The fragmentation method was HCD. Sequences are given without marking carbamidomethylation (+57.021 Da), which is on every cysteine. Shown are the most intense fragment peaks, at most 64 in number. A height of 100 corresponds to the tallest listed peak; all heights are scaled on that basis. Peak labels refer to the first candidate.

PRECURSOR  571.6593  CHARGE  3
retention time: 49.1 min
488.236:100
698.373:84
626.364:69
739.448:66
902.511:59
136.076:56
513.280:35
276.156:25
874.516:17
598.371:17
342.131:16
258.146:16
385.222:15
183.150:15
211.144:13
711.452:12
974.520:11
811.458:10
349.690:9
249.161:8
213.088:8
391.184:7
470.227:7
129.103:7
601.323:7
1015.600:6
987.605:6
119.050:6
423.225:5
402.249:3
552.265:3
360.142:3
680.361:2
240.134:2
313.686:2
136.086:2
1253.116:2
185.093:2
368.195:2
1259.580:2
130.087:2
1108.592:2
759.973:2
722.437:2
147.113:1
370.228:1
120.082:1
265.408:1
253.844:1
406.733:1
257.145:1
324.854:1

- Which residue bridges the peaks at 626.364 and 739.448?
  The difference is 113.084, which corresponds to leucine or isoleucine (L/I), residue mass 113.084.

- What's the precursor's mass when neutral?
  1711.956 Da, the result of (m/z minus 1.00728) times 3.

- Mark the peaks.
  147.113 -> y1 +K, 276.156 -> y2 +E, 391.184 -> y3 +D, 488.236 -> y4 +P, 601.323 -> y5 +L, 698.373 -> y6 +P, 349.690 -> y6++, 811.458 -> y7 +I, 974.520 -> y8 +Y, 385.222 -> b3 +RLD, 513.280 -> b4 +Q, 257.145 -> b4++, 626.364 -> b5 +L, 313.686 -> b5++, 739.448 -> b6 +I, 370.228 -> b6++, 902.511 -> b7 +Y, 1015.600 -> b8 +I, 129.103 -> y1-H2O, 130.087 -> y1-NH3, 258.146 -> y2-H2O, 470.227 -> y4-H2O, 680.361 -> y6-H2O, 368.195 -> b3-NH3, 598.371 -> a5, 711.452 -> a6, 874.516 -> a7, 987.605 -> a8, 183.150 -> IP-CO internal, 185.093 -> PD-CO internal, 211.144 -> IP internal, 213.088 -> PD internal, 342.131 -> PDE internal, 423.225 -> PLPD internal, 552.265 -> PLPDE internal, 136.076 -> Imm-Y

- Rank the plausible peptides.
  1. RLDQLIYIPLPDEK (prob. 99%)

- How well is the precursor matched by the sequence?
  Calculated m/z: 571.6576; error: +3.0 ppm.

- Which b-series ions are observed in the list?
  b3, b4, b5, b6, b7 and b8.

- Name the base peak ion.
  m/z 488.236 is labelled y4, which refers to the last 4 residues (PDEK), charge 1+.